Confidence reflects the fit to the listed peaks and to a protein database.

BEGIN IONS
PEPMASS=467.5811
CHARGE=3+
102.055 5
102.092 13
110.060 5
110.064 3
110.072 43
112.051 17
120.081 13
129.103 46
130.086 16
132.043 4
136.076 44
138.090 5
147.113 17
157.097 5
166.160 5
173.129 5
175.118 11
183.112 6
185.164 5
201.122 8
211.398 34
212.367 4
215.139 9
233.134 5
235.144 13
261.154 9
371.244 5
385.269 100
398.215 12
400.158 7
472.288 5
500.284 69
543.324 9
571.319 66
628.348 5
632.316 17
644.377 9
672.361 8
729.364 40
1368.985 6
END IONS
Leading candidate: RLTEATPSFHNK - 99%
Modified residues: none | Matched intensity: 56% | Bond coverage: 8 of 11 | Measured neutral mass: 1399.721 Da
Ions assigned: 147.113 y1+, 261.154 y2+, 398.215 y3+, 632.316 y5+, 729.364 y6+, 371.244 b3+, 500.284 b4+, 571.319 b5+, 672.361 b6+, 129.103 y1-H2O+, 130.086 y1-NH3+, 472.288 a4+, 543.324 a5+, 644.377 a6+, 215.139 internal-LT, 102.055 immonium E, 110.072 immonium H, 120.081 immonium F

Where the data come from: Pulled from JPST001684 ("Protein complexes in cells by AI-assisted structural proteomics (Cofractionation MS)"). The biological source of the sample is Bacillus subtilis subsp. subtilis str. 168. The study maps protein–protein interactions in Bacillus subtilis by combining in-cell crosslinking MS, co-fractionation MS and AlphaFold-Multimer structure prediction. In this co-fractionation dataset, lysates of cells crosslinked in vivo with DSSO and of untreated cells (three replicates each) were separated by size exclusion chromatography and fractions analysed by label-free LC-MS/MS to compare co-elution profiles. Conditions of this sample: strain: 168. Proteolysis was carried out with trypsin. Spectra from Q Exactive.